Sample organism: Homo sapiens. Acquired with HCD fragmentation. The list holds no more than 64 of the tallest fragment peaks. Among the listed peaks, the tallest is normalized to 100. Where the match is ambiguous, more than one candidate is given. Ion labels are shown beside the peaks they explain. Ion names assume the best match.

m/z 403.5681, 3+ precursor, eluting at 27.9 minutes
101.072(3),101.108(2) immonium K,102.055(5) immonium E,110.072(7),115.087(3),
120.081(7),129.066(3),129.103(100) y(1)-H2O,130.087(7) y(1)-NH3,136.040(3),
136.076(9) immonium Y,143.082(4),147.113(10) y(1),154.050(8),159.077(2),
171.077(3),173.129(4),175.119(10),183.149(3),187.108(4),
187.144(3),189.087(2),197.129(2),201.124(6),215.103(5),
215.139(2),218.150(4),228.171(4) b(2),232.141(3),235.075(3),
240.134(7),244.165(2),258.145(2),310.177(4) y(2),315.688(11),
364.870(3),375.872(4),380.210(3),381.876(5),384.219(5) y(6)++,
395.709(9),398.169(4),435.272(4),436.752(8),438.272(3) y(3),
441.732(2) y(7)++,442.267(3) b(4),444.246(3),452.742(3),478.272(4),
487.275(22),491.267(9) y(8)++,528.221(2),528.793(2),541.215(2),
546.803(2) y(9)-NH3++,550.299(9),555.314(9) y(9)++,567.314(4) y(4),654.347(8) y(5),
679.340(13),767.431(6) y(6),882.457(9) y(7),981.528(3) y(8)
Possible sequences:
1. VKVDLSEKYK (99%)
PTMs: none
Elemental formula: C55H93N13O17
Explained intensity: 48%
Protein: Matrin-3 (MATR3, P43243)
Protein positions: 564-573
Species: Homo sapiens
Measured neutral mass: 1207.682 Da
Residues whose order the peaks leave open: none